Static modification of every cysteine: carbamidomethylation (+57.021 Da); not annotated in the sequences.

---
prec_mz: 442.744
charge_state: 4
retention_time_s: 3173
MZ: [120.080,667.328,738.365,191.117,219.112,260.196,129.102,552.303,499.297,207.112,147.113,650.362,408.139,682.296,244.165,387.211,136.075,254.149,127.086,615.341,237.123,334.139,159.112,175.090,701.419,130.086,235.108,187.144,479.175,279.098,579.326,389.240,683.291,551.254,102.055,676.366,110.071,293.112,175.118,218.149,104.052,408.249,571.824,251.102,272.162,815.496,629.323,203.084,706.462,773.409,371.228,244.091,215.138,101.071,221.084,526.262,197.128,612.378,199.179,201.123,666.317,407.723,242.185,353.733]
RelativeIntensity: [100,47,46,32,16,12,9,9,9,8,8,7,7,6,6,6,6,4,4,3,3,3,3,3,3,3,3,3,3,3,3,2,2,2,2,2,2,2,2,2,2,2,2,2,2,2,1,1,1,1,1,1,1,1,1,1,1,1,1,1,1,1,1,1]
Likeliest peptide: KNPEGANEIINKLEAK - good
Matched intensity: 8%
Cleavages seen: 5 of 15
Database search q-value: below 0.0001
Residues the ladder does not order: K1-E4, A6-I9, I10-E14
Interpreted peaks: 147.113 is y1, 218.149 is y2, 815.496 is y7, 408.249 is y7++, 650.362 is y12++, 526.262 is b5, 129.102 is y1-H2O, 130.086 is y1-NH3, 201.123 is y2-NH3, 102.055 is immonium E
Probable second peptide in the scan: FADYELK/2 at m/z 443.22, with 219.112 is b2, 260.196 is y2, 334.139 is b3, 389.240 is y3, 552.303 is y4, 667.328 is y5, 738.365 is y6

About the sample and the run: The digesting enzyme was trypsin. MS instrument: Orbitrap Exploris 480 | fragmentation: HCD.